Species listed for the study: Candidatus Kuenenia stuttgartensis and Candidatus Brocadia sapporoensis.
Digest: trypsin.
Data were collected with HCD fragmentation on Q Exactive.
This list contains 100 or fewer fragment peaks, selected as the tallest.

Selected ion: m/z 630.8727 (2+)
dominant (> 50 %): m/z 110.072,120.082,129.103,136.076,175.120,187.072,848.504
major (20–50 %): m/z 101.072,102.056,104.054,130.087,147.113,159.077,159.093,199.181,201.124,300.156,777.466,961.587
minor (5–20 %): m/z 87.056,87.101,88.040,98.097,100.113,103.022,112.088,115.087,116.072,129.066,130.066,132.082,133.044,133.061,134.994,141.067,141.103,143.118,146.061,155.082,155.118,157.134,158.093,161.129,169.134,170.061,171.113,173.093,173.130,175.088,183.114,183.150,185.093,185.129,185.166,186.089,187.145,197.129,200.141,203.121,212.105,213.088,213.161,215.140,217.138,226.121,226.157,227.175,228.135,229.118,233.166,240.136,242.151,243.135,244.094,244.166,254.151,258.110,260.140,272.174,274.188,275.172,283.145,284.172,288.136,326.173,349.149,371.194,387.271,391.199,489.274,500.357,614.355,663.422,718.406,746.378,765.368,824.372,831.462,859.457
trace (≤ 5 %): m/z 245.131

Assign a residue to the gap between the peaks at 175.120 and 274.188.
Difference 99.068, in line with valine (V) (residue mass 99.068).

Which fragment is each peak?
imm. N at 87.06 | imm. E at 102.06 | imm. R-NH3 at 112.09 | imm. Y at 136.08 | y1-NH3 at 158.09 | a2 at 159.08 | y1 at 175.12 | b2 at 187.07 | y2 at 274.19 | b3 at 300.16 | internal-ANY at 349.15 | y3 at 387.27 | internal-NYL at 391.20 | y4 at 500.36 | y5 at 663.42 | y6 at 777.47 | y7 at 848.50 | y8 at 961.59

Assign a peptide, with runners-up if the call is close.
- GELLANYLLVR	very high